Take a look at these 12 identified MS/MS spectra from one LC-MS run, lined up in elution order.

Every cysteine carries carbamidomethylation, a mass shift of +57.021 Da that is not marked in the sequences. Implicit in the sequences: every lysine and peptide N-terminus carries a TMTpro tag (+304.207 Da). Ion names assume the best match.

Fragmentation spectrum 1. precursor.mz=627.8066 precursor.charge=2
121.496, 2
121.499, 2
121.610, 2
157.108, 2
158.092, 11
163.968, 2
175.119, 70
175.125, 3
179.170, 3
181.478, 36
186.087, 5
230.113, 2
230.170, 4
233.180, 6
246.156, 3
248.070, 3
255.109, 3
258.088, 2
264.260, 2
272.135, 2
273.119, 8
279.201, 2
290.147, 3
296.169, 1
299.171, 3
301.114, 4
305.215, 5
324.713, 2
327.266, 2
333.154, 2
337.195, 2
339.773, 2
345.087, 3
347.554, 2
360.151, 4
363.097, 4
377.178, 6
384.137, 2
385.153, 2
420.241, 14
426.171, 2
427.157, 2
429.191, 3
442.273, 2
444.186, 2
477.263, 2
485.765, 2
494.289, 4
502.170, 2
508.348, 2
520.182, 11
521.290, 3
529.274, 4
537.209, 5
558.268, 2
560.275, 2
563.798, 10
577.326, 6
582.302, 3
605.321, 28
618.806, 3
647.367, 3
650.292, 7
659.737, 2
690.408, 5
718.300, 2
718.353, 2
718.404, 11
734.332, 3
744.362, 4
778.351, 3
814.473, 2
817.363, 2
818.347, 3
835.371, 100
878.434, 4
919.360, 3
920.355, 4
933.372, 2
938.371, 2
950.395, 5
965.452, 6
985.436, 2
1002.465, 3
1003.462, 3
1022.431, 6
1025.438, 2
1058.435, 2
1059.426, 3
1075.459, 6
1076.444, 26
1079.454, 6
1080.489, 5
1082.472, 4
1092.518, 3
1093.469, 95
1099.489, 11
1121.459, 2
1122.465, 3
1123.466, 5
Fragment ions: 175.12 [y1] | 290.15 [y2] | 377.18 [y3] | 537.21 [y4] | 650.29 [y5] | 778.35 [y6] | 835.37 [y7] | 420.24 [b1] | 477.26 [b2] | 605.32 [b3] | 718.40 [b4] | 878.43 [b5] | 1080.49 [b7] | 157.11 [y1-H2O] | 158.09 [y1-NH3] | 272.14 [y2-H2O] | 273.12 [y2-NH3] | 360.15 [y3-NH3] | 520.18 [y4-NH3] | 817.36 [y7-H2O] | 818.35 [y7-NH3] | 577.33 [a3] | 690.41 [a4] | 618.81 [precursor-H2O++] | 186.09 [internal GQ] | 248.07 [internal CS] | 299.17 [internal GQI] | 345.09 [internal CSD-H2O] | 363.10 [internal CSD] | 305.22 [cleaved tag]
Ranked matches:
#1 DGQICSDR - 0.99

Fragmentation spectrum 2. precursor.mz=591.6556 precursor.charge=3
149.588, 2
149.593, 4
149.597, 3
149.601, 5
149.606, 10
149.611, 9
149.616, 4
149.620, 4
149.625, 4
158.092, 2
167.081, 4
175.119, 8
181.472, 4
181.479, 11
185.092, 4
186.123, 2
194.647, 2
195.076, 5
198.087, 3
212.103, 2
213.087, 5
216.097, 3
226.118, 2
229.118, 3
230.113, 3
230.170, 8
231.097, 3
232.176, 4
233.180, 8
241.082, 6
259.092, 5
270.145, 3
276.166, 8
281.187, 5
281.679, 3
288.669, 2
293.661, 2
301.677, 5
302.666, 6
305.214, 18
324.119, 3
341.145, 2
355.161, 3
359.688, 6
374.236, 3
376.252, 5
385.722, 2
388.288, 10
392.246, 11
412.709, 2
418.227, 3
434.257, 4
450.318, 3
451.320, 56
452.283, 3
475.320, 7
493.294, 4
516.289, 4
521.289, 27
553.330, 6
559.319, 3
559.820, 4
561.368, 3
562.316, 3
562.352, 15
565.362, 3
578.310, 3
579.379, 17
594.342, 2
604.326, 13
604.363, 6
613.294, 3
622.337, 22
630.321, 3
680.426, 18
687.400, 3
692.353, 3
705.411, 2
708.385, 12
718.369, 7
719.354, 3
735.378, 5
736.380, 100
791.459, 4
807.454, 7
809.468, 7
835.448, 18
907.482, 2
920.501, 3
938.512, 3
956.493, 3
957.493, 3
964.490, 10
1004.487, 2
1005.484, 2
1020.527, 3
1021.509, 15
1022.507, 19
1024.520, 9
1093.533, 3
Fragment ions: 451.32 [y1] | 579.38 [y2] | 680.43 [y3] | 809.47 [y4] | 938.51 [y5] | 418.23 [y8+++] | 392.25 [b1] | 521.29 [b2] | 622.34 [b3] | 736.38 [b4] | 835.45 [b5] | 964.49 [b6] | 1093.53 [b7] | 561.37 [y2-H2O] | 562.35 [y2-NH3] | 281.68 [y2-NH3++] | 791.46 [y4-H2O] | 920.50 [y5-H2O] | 604.33 [b3-H2O] | 718.37 [b4-H2O] | 719.35 [b4-NH3] | 493.29 [a2] | 594.34 [a3] | 708.39 [a4] | 807.45 [a5] | 198.09 [internal TN-H2O] | 212.10 [internal TQ-H2O] | 213.09 [internal ET-H2O] | 216.10 [internal TN] | 229.12 [internal VE] | 230.11 [internal TQ] | 231.10 [internal ET] | 241.08 [internal EE-H2O] | 259.09 [internal EE] | 305.21 [cleaved tag]
Ranked matches:
#1 SETNVEETQK - 0.99

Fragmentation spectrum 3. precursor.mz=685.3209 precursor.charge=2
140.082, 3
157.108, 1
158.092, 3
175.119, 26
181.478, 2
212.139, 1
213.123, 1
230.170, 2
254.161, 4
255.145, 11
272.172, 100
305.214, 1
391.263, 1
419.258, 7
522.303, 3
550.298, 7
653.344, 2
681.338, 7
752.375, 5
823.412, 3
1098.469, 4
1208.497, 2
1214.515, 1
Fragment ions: 175.12 [y1] | 272.17 [y2] | 419.26 [b1] | 550.30 [b2] | 681.34 [b3] | 752.38 [b4] | 823.41 [b5] | 1098.47 [b7] | 157.11 [y1-H2O] | 158.09 [y1-NH3] | 254.16 [y2-H2O] | 255.15 [y2-NH3] | 391.26 [a1] | 522.30 [a2] | 653.34 [a3] | 305.21 [cleaved tag]
Ranked matches:
#1 NMMAACDPR - 0.99

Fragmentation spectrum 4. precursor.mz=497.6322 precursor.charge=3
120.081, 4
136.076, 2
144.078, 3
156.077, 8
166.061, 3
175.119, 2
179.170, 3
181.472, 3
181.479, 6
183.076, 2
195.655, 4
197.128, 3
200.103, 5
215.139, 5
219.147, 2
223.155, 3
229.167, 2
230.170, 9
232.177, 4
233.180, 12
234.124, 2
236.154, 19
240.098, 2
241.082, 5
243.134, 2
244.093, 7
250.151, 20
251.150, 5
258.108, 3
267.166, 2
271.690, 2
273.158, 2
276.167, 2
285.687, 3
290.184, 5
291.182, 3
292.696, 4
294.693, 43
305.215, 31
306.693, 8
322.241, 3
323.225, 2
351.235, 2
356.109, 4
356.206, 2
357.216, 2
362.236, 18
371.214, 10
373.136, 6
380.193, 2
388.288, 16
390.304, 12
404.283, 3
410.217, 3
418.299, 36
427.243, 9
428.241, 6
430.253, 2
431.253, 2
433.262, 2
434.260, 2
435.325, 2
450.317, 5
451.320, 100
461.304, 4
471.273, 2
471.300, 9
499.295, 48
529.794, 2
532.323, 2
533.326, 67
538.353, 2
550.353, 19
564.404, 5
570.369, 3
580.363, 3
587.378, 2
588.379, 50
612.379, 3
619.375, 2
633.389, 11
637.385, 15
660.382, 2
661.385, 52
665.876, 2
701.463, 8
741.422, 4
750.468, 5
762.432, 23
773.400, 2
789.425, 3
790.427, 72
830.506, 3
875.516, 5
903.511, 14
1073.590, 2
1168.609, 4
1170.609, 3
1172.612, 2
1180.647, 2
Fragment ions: 451.32 [y1] | 588.38 [y2] | 294.69 [y2++] | 701.46 [y3] | 351.24 [y3++] | 830.51 [y4] | 1073.59 [y6] | 418.30 [b1] | 533.33 [b2] | 661.39 [b3] | 790.43 [b4] | 903.51 [b5] | 570.37 [y2-H2O] | 471.27 [y5-NH3++] | 773.40 [b4-NH3] | 390.30 [a1] | 633.39 [a3] | 762.43 [a4] | 875.52 [a5] | 215.14 [internal EI-CO] | 223.16 [internal IH-CO] | 240.10 [internal QE-H2O] | 243.13 [internal EI] | 244.09 [internal DQ] | 251.15 [internal IH] | 258.11 [internal QE] | 373.14 [internal DQE] | 380.19 [internal EIH] | 305.22 [cleaved tag]
Ranked matches:
#1 IDQEIHK - 0.99

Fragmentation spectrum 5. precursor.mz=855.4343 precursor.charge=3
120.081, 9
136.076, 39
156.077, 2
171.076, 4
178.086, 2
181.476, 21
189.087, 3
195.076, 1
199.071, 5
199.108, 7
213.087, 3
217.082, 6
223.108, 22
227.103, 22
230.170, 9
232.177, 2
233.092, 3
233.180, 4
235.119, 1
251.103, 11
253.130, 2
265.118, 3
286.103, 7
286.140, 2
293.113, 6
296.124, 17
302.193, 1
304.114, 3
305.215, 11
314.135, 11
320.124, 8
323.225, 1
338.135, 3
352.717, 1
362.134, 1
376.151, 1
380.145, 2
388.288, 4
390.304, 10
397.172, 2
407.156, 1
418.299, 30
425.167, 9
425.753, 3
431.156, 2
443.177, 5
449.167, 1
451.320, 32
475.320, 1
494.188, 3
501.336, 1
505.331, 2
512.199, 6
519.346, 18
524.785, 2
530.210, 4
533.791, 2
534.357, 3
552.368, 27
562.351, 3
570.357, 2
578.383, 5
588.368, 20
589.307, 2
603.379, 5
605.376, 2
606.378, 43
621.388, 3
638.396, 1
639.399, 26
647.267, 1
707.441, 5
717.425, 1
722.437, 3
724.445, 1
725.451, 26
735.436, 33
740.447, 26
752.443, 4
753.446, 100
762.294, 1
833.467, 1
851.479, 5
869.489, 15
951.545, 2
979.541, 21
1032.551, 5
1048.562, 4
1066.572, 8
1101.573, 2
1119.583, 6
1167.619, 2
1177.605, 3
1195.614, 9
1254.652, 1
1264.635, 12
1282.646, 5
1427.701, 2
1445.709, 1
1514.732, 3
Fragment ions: 451.32 [y1] | 552.37 [y2] | 639.40 [y3] | 740.45 [y4] | 869.49 [y5] | 1032.55 [y6] | 1119.58 [y7] | 418.30 [b1] | 519.35 [b2] | 606.38 [b3] | 753.45 [b4] | 979.54 [b6] | 1066.57 [b7] | 1195.61 [b8] | 1282.65 [b9] | 1445.71 [b10] | 534.36 [y2-H2O] | 621.39 [y3-H2O] | 722.44 [y4-H2O] | 851.48 [y5-H2O] | 1101.57 [y7-H2O] | 501.34 [b2-H2O] | 588.37 [b3-H2O] | 735.44 [b4-H2O] | 1048.56 [b7-H2O] | 1177.61 [b8-H2O] | 1264.64 [b9-H2O] | 1427.70 [b10-H2O] | 1514.73 [b11-H2O] | 390.30 [a1] | 578.38 [a3] | 725.45 [a4] | 951.55 [a6] | 1167.62 [a8] | 1254.65 [a9] | 171.08 [internal TS-H2O] | 189.09 [internal TS] | 199.07 [internal ES-H2O] | 199.11 [internal PE-CO] | 217.08 [internal ES] | 223.11 [internal SY-CO] | 227.10 [internal PE] | 233.09 [internal SY-H2O] | 251.10 [internal SY] | 265.12 [internal YE-CO] | 286.10 [internal SES-H2O] | 293.11 [internal YE] | 296.12 [internal PES-H2O] | 304.11 [internal SES] | 314.14 [internal PES] | 320.12 [internal SYS-H2O] | 338.14 [internal SYS] | 362.13 [internal ESY-H2O] | 380.15 [internal ESY] | 443.18 [internal PESE] | 530.21 [internal PESES] | 120.08 [immonium F] | 136.08 [immonium Y] | 305.22 [cleaved tag]
Ranked matches:
#1 ITSFPESESYSYETSTK - 0.99

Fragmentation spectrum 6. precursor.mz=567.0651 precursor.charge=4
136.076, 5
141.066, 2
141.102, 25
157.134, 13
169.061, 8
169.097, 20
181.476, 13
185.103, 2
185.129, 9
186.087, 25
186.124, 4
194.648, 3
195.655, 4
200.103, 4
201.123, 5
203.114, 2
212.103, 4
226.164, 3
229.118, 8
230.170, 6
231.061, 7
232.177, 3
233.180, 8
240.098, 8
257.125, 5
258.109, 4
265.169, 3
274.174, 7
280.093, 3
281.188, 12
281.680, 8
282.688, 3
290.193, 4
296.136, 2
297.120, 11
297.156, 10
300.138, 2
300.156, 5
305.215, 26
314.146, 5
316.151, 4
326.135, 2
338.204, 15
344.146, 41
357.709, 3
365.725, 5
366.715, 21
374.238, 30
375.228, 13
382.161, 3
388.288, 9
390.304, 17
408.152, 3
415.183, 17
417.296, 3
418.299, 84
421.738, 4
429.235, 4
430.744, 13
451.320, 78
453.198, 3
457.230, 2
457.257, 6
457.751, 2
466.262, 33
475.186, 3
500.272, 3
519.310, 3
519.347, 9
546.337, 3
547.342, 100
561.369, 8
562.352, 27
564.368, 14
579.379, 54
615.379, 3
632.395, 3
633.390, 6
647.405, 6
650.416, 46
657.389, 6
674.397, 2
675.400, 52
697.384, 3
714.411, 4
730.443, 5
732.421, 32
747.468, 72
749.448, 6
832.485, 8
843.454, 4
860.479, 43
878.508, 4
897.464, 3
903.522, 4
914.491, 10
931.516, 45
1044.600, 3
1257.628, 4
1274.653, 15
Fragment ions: 451.32 [y1] | 226.16 [y1++] | 579.38 [y2] | 290.19 [y2++] | 650.42 [y3] | 747.47 [y4] | 374.24 [y4++] | 878.51 [y5] | 418.30 [b1] | 547.34 [b2] | 675.40 [b3] | 732.42 [b4] | 860.48 [b5] | 931.52 [b6] | 1044.60 [b7] | 1274.65 [b9] | 561.37 [y2-H2O] | 562.35 [y2-NH3] | 281.68 [y2-NH3++] | 633.39 [y3-NH3] | 730.44 [y4-NH3] | 365.73 [y4-NH3++] | 657.39 [b3-H2O] | 714.41 [b4-H2O] | 843.45 [b5-NH3] | 914.49 [b6-NH3] | 1257.63 [b9-NH3] | 390.30 [a1] | 519.35 [a2] | 647.41 [a3] | 832.49 [a5] | 903.52 [a6] | 141.10 [internal PA-CO] | 157.13 [internal AI-CO] | 169.10 [internal PA] | 185.13 [internal AI] | 186.09 [internal QG] | 200.10 [internal QA] | 201.12 [internal ID-CO] | 229.12 [internal ID] | 231.06 [internal DD] | 240.10 [internal EQ-H2O] | 257.13 [internal GQA] | 258.11 [internal EQ] | 297.16 [internal PAQ] | 300.14 [internal MPA] | 300.16 [internal AID] | 314.15 [internal QGQ] | 344.15 [internal IDD] | 415.18 [internal AIDD] | 457.23 [internal IDDL] | 475.19 [internal DDLM] | 305.22 [cleaved tag]
Ranked matches:
#1 LEQGQAIDDLMPAQK - 0.99

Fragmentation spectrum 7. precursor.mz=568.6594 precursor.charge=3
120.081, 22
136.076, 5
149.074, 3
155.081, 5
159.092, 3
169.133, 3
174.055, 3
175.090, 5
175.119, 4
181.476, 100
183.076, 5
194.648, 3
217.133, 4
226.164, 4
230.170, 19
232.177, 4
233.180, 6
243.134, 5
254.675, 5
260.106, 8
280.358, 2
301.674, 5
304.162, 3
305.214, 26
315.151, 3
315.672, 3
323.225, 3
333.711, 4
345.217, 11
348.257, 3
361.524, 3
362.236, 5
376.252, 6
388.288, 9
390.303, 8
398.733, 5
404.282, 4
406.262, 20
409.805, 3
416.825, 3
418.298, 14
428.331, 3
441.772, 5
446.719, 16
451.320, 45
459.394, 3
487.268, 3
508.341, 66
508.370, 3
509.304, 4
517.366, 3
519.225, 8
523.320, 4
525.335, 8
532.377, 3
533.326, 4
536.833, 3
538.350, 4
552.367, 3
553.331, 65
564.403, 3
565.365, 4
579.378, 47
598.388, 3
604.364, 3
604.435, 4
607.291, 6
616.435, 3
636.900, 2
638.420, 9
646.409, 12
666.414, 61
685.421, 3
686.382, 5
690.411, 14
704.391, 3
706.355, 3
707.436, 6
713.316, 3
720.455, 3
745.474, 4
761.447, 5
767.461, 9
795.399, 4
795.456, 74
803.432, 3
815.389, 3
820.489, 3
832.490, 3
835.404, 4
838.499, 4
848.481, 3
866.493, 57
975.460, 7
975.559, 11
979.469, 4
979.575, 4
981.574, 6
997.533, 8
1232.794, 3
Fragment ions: 451.32 [y1] | 226.16 [y1++] | 508.34 [y2] | 254.68 [y2++] | 579.38 [y3] | 707.44 [y4] | 406.26 [b1] | 553.33 [b2] | 666.41 [b3] | 795.46 [b4] | 866.49 [b5] | 997.53 [b6] | 690.41 [y4-NH3] | 848.48 [b5-H2O] | 525.34 [a2] | 638.42 [a3] | 767.46 [a4] | 838.50 [a5] | 243.13 [internal LE] | 260.11 [internal MQ] | 120.08 [immonium F] | 305.21 [cleaved tag]
Ranked matches:
#1 TFLEAMQAGK - 0.99

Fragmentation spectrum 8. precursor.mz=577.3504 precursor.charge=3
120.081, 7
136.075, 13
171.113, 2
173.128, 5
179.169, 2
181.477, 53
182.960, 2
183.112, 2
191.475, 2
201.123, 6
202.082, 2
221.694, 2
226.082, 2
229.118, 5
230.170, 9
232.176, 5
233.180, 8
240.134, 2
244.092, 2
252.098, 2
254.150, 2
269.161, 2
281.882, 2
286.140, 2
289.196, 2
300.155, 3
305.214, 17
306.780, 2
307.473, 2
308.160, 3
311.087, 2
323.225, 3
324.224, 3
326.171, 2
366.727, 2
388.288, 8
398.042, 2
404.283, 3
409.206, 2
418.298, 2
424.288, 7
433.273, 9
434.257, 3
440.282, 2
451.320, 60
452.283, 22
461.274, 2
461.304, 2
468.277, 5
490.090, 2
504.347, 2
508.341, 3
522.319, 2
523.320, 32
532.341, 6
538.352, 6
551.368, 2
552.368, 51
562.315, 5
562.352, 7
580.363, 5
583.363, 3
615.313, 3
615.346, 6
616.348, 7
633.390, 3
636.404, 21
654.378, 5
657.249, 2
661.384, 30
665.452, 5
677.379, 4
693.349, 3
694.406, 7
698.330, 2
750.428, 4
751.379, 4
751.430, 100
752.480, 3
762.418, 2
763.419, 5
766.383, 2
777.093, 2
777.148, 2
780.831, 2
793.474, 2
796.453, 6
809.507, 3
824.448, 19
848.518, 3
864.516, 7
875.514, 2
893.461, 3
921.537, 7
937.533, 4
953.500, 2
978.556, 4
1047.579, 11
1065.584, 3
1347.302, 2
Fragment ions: 451.32 [y1] | 552.37 [y2] | 665.45 [y3] | 752.48 [y4] | 809.51 [y5] | 452.28 [b1] | 523.32 [b2] | 636.40 [b3] | 751.43 [b4] | 864.52 [b5] | 921.54 [b6] | 978.56 [b7] | 1065.58 [b8] | 324.22 [y3-H2O++] | 848.52 [y6-H2O] | 1047.58 [b8-H2O] | 424.29 [a1] | 171.11 [internal IG] | 173.13 [internal SL-CO] | 183.11 [internal SL-H2O] | 201.12 [internal SL] | 202.08 [internal GGS] | 229.12 [internal ID] | 286.14 [internal DIG] | 300.16 [internal AID] | 120.08 [immonium F] | 305.21 [cleaved tag]
Ranked matches:
#1 FAIDIGGSLTK - 0.99

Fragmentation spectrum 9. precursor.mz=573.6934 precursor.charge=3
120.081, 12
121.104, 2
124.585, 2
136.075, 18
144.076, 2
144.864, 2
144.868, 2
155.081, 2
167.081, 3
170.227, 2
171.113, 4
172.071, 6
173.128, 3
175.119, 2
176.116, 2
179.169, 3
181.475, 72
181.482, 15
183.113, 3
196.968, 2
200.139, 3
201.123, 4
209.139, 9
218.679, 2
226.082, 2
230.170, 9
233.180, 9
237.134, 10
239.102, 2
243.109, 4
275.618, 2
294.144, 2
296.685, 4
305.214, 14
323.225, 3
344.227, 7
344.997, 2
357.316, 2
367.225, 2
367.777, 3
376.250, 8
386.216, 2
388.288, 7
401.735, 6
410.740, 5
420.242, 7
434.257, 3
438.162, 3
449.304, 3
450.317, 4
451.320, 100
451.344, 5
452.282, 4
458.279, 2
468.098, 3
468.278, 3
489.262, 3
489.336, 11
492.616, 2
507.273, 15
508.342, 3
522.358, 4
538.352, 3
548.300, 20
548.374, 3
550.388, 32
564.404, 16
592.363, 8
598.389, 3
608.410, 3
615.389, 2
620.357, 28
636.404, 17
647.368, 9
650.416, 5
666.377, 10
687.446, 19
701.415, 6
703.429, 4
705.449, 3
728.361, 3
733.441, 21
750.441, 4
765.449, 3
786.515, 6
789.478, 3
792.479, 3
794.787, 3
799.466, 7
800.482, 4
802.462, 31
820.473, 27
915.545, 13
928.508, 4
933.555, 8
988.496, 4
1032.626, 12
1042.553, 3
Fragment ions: 451.32 [y1] | 550.39 [y2] | 687.45 [y3] | 344.23 [y3++] | 786.52 [y4] | 650.42 [y9++] | 420.24 [b1] | 507.27 [b2] | 620.36 [b3] | 733.44 [b4] | 820.47 [b5] | 933.56 [b6] | 1032.63 [b7] | 598.39 [y8-NH3++] | 489.26 [b2-H2O] | 802.46 [b5-H2O] | 915.55 [b6-H2O] | 592.36 [a3] | 705.45 [a4] | 792.48 [a5] | 173.13 [internal SI-CO] | 183.11 [internal SI-H2O] | 201.12 [internal SI] | 209.14 [internal VH-CO] | 237.13 [internal VH] | 305.21 [cleaved tag]
Ranked matches:
#1 DSILSIVHVK - 0.99

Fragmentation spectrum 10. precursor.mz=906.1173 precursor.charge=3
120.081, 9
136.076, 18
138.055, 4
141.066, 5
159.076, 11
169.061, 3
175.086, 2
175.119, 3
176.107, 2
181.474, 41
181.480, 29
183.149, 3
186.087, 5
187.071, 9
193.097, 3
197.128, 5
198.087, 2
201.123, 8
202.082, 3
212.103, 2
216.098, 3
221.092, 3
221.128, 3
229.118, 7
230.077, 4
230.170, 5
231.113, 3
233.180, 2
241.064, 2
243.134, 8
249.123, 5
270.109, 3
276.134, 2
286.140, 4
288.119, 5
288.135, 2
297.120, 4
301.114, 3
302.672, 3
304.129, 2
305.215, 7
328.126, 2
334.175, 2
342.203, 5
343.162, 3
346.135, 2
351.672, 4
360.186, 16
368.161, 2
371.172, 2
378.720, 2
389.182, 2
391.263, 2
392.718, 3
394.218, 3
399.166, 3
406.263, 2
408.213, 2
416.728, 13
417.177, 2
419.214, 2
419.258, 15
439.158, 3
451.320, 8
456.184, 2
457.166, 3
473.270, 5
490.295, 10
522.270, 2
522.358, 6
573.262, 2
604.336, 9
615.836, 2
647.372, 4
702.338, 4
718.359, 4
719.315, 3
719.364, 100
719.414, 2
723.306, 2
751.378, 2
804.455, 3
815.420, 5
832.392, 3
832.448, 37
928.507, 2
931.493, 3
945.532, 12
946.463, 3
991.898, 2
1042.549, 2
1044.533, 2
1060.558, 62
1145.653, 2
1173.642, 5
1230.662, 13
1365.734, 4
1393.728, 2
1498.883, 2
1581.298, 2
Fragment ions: 419.21 [y4] | 419.26 [b1] | 490.30 [b2] | 604.34 [b3] | 719.36 [b4] | 832.45 [b5] | 945.53 [b6] | 1060.56 [b7] | 1173.64 [b8] | 1230.66 [b9] | 1393.73 [b10] | 243.13 [y2-H2O] | 473.27 [b2-NH3] | 702.34 [b4-NH3] | 815.42 [b5-NH3] | 928.51 [b6-NH3] | 1042.55 [b7-H2O] | 391.26 [a1] | 804.46 [a5] | 1145.65 [a8] | 1365.73 [a10] | 141.07 [internal TG-H2O] | 159.08 [internal TG] | 169.06 [internal GE-H2O] | 186.09 [internal AN] | 187.07 [internal GE] | 193.10 [internal GY-CO] | 198.09 [internal SQ-H2O] | 201.12 [internal DL-CO] | 202.08 [internal SN] | 216.10 [internal SQ] | 221.09 [internal GY] | 221.13 [internal FT-CO] | 229.12 [internal DL] | 230.08 [internal ND] | 231.11 [internal FT-H2O] | 249.12 [internal FT] | 270.11 [internal TGE-H2O] | 276.13 [internal QF] | 286.14 [internal DIG] | 288.12 [internal TGE] | 301.11 [internal AND] | 334.18 [internal IGY] | 342.20 [internal DLL] | 343.16 [internal NDL] | 346.14 [internal GSNS] | 120.08 [immonium F] | 136.08 [immonium Y] | 305.22 [cleaved tag]
Ranked matches:
#1 NANDLLDIGYVGSNSQGQFTGEL - 0.99

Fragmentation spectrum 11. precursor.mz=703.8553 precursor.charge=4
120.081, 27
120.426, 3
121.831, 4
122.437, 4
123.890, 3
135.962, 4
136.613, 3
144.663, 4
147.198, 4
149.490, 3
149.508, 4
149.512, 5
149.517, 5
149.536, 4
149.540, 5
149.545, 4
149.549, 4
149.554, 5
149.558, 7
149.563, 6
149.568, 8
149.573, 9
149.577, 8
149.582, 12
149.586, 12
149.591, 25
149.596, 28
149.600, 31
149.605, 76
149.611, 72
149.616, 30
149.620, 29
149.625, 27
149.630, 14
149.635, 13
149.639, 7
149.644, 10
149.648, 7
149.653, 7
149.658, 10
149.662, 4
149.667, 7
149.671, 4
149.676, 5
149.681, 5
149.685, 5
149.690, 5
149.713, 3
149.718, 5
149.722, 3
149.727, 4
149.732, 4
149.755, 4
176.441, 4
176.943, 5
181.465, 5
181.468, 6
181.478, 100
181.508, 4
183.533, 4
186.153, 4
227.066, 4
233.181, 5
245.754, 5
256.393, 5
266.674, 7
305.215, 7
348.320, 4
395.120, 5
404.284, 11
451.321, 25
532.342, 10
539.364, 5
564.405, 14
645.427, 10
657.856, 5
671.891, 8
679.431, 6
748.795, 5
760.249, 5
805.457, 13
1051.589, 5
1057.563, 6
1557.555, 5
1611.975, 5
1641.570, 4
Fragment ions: 451.32 [y1] | 564.41 [y2] | 679.43 [y3] | 404.28 [b1] | 532.34 [b2] | 645.43 [b3] | 805.46 [b4] | 1051.59 [b6] | 120.08 [immonium F] | 305.22 [cleaved tag]
Ranked matches:
#1 VQLCVFDEQGDEDFFDLK - 0.90

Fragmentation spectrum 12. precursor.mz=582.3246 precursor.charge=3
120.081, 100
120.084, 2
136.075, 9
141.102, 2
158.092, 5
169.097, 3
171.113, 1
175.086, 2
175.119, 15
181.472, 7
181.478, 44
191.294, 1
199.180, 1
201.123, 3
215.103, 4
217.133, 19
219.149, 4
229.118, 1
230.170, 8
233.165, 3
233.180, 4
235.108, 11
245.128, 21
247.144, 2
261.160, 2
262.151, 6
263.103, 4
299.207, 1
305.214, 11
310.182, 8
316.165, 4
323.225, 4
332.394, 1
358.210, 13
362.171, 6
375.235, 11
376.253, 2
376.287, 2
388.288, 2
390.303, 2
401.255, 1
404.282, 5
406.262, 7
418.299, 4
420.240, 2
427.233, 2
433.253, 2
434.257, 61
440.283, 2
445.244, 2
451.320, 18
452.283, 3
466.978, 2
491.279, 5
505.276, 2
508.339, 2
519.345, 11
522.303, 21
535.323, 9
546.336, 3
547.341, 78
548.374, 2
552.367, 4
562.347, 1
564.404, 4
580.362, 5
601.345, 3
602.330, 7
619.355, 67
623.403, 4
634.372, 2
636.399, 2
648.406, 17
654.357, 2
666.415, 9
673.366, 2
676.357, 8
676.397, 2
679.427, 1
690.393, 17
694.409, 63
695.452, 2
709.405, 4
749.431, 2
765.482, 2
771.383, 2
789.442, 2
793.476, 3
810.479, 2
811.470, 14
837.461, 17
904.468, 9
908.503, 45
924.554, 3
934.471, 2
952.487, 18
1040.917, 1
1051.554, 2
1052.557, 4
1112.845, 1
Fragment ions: 175.12 [y1] | 262.15 [y2] | 375.24 [y3] | 522.30 [y4] | 619.36 [y5] | 310.18 [y5++] | 690.39 [y6] | 837.46 [y7] | 952.49 [y8] | 1051.55 [y9] | 434.26 [b1] | 547.34 [b2] | 694.41 [b3] | 793.48 [b4] | 908.50 [b5] | 158.09 [y1-NH3] | 358.21 [y3-NH3] | 505.28 [y4-NH3] | 601.35 [y5-H2O] | 602.33 [y5-NH3] | 673.37 [y6-NH3] | 934.47 [y8-H2O] | 676.40 [b3-H2O] | 406.26 [a1] | 519.35 [a2] | 666.42 [a3] | 765.48 [a4] | 141.10 [internal AP-CO] | 169.10 [internal AP] | 201.12 [internal LS] | 215.10 [internal VD] | 217.13 [internal PF-CO] | 219.15 [internal FV-CO] | 233.17 [internal IF-CO] | 235.11 [internal DF-CO] | 245.13 [internal PF] | 247.14 [internal FV] | 261.16 [internal IF] | 263.10 [internal DF] | 316.17 [internal FAP] | 362.17 [internal FVD] | 445.24 [internal PFLS] | 120.08 [immonium F] | 305.21 [cleaved tag]
Ranked matches:
#1 EIFVDFAPFLSR - 0.99

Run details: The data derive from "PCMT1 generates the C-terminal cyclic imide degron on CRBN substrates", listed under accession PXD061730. The study's record names Homo sapiens and Mus musculus. Urea lysis, reduction and alkylation, methanol-chloroform precipitation, Lys-C/trypsin digestion, TMTpro 16-plex labelling, high-pH reverse-phase fractionation into 20 pooled fractions, LC-MS/MS on an Orbitrap Eclipse. The sample: run type: fraction series; material: hippocampus; tmt channels: wild type and Crbn knockout mice (4 each); fraction: 4. Cleaved with trypsin. Precursors were fragmented using HCD; instrument: Orbitrap Eclipse.